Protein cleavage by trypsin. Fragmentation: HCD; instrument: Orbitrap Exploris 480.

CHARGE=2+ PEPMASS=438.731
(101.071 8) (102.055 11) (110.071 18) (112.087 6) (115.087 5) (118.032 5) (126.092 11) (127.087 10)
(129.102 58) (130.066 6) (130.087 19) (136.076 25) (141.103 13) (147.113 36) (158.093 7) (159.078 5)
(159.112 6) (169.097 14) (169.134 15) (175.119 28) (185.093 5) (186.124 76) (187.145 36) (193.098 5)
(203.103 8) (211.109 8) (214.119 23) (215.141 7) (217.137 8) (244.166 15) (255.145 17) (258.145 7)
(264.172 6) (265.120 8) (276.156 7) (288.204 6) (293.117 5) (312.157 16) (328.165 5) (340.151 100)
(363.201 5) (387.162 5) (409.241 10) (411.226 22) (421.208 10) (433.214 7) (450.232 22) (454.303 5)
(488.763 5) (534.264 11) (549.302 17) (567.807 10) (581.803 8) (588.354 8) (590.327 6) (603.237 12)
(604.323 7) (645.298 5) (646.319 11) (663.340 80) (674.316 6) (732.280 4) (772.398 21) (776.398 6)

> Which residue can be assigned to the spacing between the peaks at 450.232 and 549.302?
Between the peaks lies a gap of 99.070, matching valine (V), for which the residue mass is 99.068.

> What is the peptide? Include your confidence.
{"NVNVSSTR": "99%"}

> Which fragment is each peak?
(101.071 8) [?] (102.055 11) [?] (110.071 18) [?] (112.087 6) [imm. R-NH3] (115.087 5) [?] (118.032 5) [?] (126.092 11) [?] (127.087 10) [?]
(129.102 58) [?] (130.066 6) [?] (130.087 19) [?] (136.076 25) [?] (141.103 13) [?] (147.113 36) [?] (158.093 7) [y1-NH3] (159.078 5) [?]
(159.112 6) [?] (169.097 14) [?] (169.134 15) [?] (175.119 28) [y1] (185.093 5) [?] (186.124 76) [a2] (187.145 36) [?] (193.098 5) [?]
(203.103 8) [?] (211.109 8) [?] (214.119 23) [b2] (215.141 7) [?] (217.137 8) [?] (244.166 15) [?] (255.145 17) [?] (258.145 7) [?]
(264.172 6) [?] (265.120 8) [?] (276.156 7) [?] (288.204 6) [?] (293.117 5) [?] (312.157 16) [?] (328.165 5) [b3] (340.151 100) [?]
(363.201 5) [y3] (387.162 5) [?] (409.241 10) [?] (411.226 22) [?] (421.208 10) [?] (433.214 7) [?] (450.232 22) [y4] (454.303 5) [?]
(488.763 5) [?] (534.264 11) [?] (549.302 17) [y5] (567.807 10) [?] (581.803 8) [?] (588.354 8) [?] (590.327 6) [?] (603.237 12) [?]
(604.323 7) [?] (645.298 5) [?] (646.319 11) [y6-NH3] (663.340 80) [y6] (674.316 6) [?] (732.280 4) [?] (772.398 21) [?] (776.398 6) [?]

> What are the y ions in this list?
y1, y3, y4, y5 and y6.